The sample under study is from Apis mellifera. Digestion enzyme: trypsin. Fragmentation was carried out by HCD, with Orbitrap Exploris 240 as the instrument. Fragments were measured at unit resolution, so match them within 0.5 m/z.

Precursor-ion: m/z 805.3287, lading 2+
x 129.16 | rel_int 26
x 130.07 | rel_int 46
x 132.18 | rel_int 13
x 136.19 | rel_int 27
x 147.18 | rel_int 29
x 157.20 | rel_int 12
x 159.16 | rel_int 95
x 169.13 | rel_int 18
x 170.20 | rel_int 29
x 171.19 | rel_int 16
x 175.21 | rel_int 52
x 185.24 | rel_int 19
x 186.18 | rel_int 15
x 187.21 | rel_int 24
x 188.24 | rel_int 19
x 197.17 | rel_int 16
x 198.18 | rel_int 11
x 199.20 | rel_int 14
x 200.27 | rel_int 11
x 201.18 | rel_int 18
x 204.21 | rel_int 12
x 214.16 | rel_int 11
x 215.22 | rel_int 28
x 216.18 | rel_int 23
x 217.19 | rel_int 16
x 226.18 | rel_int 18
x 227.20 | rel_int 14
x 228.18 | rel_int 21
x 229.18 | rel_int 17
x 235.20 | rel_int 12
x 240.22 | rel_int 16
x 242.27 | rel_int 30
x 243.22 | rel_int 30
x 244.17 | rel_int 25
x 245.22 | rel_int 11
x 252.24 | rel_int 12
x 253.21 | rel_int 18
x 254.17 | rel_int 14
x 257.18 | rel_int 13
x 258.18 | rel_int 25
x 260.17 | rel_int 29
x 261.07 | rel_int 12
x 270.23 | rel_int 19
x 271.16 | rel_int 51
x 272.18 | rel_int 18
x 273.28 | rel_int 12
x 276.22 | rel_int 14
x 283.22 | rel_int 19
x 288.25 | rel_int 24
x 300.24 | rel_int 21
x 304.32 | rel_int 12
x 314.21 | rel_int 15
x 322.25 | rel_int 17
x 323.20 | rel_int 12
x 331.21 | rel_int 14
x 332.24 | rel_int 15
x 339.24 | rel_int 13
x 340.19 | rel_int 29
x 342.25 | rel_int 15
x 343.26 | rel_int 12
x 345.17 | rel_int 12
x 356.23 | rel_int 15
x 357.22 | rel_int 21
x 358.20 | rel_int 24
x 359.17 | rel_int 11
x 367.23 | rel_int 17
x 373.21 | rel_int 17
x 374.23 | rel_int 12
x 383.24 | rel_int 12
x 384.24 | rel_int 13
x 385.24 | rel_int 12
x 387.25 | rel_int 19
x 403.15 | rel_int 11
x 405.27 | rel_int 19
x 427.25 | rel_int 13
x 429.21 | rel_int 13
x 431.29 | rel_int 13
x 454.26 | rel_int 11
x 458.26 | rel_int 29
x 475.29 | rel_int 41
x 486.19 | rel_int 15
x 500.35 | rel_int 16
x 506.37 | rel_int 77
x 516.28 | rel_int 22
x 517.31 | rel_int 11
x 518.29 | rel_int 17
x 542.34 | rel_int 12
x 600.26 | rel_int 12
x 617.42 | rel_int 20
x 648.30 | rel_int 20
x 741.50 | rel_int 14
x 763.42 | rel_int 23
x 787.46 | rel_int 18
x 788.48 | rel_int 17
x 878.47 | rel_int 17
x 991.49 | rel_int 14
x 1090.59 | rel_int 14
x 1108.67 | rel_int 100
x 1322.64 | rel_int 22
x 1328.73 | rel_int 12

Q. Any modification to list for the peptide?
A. No, there is none to report.

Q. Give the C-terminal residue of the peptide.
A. K (lysine).

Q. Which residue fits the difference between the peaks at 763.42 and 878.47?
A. The spacing comes out at 115.05. That corresponds to aspartate (D), residue mass 115.03.

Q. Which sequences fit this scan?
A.
#1 WTSEDLDDNEEEK (99%)

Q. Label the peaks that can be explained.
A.
mz,ion
129.16,y1-H2O
147.18,y1
260.17,a2
270.23,b2-H2O
276.22,y2
288.25,b2
357.22,b3-H2O
387.25,y3-H2O
405.27,y3
486.19,b4-H2O
516.28,y4-H2O
648.30,y5
763.42,y6
878.47,y7
991.49,y8
1322.64,y11

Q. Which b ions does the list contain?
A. b2.